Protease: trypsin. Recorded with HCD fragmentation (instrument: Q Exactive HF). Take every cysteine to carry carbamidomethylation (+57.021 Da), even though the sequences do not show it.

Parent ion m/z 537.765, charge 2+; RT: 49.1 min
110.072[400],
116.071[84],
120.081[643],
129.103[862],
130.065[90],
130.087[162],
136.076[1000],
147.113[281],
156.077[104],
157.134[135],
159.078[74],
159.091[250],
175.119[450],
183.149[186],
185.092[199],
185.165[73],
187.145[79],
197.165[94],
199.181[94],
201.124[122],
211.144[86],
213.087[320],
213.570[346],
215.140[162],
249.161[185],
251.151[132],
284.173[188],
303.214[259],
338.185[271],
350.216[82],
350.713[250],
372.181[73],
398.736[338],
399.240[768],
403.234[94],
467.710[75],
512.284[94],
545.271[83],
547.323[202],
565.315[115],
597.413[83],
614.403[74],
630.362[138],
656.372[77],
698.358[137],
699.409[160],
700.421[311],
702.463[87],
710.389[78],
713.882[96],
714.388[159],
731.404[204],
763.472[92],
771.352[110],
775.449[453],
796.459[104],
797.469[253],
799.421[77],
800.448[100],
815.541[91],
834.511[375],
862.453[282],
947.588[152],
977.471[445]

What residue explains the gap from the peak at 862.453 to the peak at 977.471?
It works out to 115.018, which fits aspartate (D) (residue mass 115.027).

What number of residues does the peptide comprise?
A total of 9 residues.

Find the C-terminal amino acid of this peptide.
Arginine, symbol R.

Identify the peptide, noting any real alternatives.
- PDMTNLLDR: high, 99%

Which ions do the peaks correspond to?
175.119 y1+, 185.092 a2+, 213.087 b2+, 403.234 y3+, 630.362 y5+, 714.388 y6-NH3+, 731.404 y6+, 862.453 y7+, 977.471 y8+

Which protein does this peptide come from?
Carboxypeptidase B (cpb1, F1QJN9), residues 200 to 208.

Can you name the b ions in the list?
b2.

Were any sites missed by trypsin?
It has none.